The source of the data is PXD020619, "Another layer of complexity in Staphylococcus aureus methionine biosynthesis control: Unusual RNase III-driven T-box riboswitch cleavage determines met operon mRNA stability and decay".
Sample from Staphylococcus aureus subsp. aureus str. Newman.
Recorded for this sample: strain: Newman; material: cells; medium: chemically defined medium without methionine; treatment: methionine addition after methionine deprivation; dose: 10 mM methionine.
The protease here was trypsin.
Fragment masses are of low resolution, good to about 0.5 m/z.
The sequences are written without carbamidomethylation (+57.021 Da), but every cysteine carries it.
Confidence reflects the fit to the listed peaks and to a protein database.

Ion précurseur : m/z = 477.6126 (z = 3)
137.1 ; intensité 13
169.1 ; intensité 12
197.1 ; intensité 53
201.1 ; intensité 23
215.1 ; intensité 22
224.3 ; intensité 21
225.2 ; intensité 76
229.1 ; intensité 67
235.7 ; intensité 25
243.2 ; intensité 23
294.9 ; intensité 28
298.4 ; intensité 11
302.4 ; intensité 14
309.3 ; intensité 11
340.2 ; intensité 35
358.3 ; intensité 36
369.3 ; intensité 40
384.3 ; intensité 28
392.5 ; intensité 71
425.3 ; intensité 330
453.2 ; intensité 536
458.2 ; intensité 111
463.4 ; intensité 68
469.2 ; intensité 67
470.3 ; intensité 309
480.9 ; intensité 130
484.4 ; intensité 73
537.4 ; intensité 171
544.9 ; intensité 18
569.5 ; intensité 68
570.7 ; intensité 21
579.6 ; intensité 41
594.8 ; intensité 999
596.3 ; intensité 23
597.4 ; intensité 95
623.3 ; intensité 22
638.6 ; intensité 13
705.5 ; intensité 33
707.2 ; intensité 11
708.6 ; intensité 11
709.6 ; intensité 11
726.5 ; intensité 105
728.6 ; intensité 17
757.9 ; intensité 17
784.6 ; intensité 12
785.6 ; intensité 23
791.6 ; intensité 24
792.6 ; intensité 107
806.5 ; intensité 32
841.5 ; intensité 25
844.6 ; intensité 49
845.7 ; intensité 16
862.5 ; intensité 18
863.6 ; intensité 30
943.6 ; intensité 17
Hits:
1. EIDIPASK(+8)VPAFK(+8) [0.99]
Modified residues: a heavy SILAC label on K8 and a heavy SILAC label on K13; Molecular formula: C54[13C]12H107N11[15N]4O19; Calculated mass: 1429.8152 Da; Error: +0.6 ppm; Matched intensity: 64%; Backbone bonds with an ion: 8 of 12; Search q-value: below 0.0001; Observed mass: 1429.816 Da; Stretches of unproven order: E1-I2, P10-K13
Ions assigned: 225.2 -> b2-H2O, 243.2 -> b2, 340.2 -> b3-H2O, 358.3 -> b3, 453.2 -> b4-H2O or y4-NH3, 470.3 -> y4, 480.9 -> y9 2+, 537.4 -> y10 2+, 569.5 -> y5, 594.8 -> y11 2+, 705.5 -> y6, 726.5 -> b7, 792.6 -> y7, 844.6 -> b8-H2O, 845.7 -> b8-H2O isotope, 862.5 -> b8, 863.6 -> y8